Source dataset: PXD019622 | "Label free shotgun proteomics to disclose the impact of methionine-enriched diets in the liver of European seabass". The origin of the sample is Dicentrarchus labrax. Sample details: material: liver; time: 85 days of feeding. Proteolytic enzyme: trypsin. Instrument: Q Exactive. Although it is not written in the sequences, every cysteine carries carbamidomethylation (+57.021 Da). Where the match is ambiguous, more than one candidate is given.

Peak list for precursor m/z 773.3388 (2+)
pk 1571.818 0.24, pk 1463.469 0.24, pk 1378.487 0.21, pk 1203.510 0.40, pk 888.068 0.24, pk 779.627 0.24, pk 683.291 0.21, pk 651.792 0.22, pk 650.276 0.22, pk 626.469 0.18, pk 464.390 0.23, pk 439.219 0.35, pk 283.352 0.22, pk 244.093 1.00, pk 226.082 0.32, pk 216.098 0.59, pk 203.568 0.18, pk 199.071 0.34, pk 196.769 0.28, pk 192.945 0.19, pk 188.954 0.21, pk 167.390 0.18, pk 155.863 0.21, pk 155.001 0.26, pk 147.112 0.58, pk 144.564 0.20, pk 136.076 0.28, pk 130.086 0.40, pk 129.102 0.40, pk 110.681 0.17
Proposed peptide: NEVDNYKEDYEK
ID confidence: good
PTMs: none
Elemental formula: C66H96N16O27
Precursor error: -0.0 ppm
Matched intensity: 53%
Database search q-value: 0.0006
Species: Dicentrarchus labrax
Measured neutral mass: 1544.663 Da
Assigned peaks:
ion	m/z
y1-H2O+	129.102
y1-NH3+	130.086
imm. Y	136.076
y1+	147.112
a2+	216.098
b2-H2O+	226.082
b2+	244.093
y3+	439.219
y10++	651.792
y5+	683.291
y9+	1203.510